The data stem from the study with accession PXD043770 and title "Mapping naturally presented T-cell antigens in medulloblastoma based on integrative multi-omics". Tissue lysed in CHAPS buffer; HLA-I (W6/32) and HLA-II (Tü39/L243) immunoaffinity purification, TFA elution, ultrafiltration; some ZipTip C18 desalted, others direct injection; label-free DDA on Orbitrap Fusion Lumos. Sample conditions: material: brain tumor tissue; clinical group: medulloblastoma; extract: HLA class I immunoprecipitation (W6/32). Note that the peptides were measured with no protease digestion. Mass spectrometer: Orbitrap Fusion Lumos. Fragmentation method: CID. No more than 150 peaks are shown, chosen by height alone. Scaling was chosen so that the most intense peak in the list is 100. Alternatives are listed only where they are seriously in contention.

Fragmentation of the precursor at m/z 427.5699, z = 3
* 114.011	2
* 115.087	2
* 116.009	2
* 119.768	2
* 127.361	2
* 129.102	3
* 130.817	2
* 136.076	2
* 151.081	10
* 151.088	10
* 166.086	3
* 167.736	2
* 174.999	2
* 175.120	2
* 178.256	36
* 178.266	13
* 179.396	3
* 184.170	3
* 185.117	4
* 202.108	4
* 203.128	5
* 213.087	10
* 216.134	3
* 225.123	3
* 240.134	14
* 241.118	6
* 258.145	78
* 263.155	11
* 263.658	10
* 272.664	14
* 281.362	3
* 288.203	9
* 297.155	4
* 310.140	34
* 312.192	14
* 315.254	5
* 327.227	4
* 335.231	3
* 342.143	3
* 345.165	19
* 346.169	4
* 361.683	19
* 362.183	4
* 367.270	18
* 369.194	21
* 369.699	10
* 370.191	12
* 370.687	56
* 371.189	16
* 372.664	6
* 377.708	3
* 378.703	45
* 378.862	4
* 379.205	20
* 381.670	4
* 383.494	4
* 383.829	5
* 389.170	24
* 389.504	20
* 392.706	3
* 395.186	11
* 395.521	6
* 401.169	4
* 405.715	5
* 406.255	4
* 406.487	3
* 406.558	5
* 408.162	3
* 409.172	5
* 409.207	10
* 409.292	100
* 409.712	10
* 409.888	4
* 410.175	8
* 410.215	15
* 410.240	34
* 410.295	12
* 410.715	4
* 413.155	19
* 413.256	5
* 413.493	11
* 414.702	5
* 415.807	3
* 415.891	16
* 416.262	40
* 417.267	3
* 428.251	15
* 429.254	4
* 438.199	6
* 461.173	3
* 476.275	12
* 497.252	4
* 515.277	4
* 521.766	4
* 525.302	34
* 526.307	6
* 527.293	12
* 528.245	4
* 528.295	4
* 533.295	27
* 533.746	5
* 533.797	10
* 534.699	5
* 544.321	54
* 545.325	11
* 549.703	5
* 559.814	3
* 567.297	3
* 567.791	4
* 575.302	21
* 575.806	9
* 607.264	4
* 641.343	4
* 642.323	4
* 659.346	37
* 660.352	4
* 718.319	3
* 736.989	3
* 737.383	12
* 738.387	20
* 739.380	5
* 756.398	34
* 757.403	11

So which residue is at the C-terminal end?
Leucine or isoleucine, L/I.

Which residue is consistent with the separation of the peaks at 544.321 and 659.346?
A gap of 115.025 fits aspartate (D), residue mass 115.027.

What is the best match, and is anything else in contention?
{"KEGIPPDQQRL": "firm"}

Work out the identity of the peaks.
288.203,y2 +RL
416.262,y3 +Q
544.321,y4 +Q
272.664,y4 2+
659.346,y5 +D
756.398,y6 +P
378.703,y6 2+
258.145,b2 +KE
525.302,b5 +GIP
263.155,b5 2+
737.383,b7 +PD
369.194,b7 2+
497.252,b9 2+ +QQ
575.302,b10 2+ +R
526.307,y4-H2O
527.293,y4-NH3
642.323,y5-NH3
738.387,y6-H2O
370.191,y6-NH3 2+
240.134,b2-H2O
241.118,b2-NH3
297.155,b3-H2O
410.240,b4-H2O
213.087,internal PD
310.140,internal PPD
438.199,internal PPDQ
369.699,b7 2+ isotope
379.205,y6 2+ isotope
417.267,y3 isotope
528.295,y4-NH3 isotope
545.325,y4 isotope
575.806,b10 2+ isotope
660.352,y5 isotope
757.403,y6 isotope

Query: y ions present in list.
y2, y3, y4, y5 and y6.

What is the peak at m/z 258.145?
Peak m/z 258.145 -> b2: the first 2 residues (KE), charge 1+.

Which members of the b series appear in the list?
b2, b5, b7, b9 and b10.